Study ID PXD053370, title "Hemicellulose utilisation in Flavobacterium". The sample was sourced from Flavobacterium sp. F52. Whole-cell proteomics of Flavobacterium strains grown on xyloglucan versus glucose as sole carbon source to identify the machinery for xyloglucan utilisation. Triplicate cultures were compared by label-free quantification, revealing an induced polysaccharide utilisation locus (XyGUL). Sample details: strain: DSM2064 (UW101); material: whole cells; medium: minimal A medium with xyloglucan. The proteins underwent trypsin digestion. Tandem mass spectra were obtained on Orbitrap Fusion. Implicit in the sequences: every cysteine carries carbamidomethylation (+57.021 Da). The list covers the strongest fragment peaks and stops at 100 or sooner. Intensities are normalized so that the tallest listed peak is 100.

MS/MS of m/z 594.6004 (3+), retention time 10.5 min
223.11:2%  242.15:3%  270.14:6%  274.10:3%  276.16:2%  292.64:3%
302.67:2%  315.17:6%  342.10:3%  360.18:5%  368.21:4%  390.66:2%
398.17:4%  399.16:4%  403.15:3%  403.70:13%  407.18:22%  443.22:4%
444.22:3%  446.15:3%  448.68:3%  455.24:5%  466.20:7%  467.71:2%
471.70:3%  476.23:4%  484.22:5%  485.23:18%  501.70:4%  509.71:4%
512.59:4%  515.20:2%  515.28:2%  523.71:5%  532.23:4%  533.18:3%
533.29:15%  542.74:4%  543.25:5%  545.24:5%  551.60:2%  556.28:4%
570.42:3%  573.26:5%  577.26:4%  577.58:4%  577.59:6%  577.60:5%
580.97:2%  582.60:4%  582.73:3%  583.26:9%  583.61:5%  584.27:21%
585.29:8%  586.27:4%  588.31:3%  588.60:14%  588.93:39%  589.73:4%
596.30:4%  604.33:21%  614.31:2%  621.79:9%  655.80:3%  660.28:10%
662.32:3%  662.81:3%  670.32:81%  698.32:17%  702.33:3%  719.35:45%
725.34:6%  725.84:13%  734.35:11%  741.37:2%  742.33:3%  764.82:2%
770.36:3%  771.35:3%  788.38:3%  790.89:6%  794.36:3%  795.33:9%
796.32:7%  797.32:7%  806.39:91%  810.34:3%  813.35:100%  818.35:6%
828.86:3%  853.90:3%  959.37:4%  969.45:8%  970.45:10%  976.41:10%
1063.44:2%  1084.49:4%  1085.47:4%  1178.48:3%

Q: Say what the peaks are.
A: 276.16: y(2), 533.29: y(4), 604.33: y(5), 302.67: y(5) 2+, 719.35: y(6), 360.18: y(6) 2+, 806.39: y(7), 403.70: y(7) 2+, 969.45: y(8), 485.23: y(8) 2+, 1084.49: y(9), 542.74: y(9) 2+, 764.82: y(13) 2+, 368.21: b(3), 455.24: b(4), 584.27: b(5), 292.64: b(5) 2+, 698.32: b(6), 813.35: b(7), 407.18: b(7) 2+, 976.41: b(8), 1063.44: b(9), 532.23: b(9) 2+, 1178.48: b(10), 589.73: b(10) 2+, 818.35: b(14) 2+, 515.28: y(4)-H2O, 702.33: y(6)-NH3, 788.38: y(7)-H2O, 476.23: y(8)-H2O 2+, 795.33: b(7)-H2O, 796.32: b(7)-NH3, 398.17: b(7)-H2O 2+, 959.37: b(8)-NH3, 523.71: b(9)-NH3 2+, 556.28: a(5), 588.60: p-H2O 3+, 588.93: p-NH3 3+, 274.10: internal-SDA, 403.15: internal-SDAE, 446.15: internal-SEND

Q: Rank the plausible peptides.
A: RPNSENDYSDAEKEK (0.99)

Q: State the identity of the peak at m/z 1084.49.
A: m/z 1084.49 is y(9): the last 9 residues (DYSDAEKEK), charge 1+.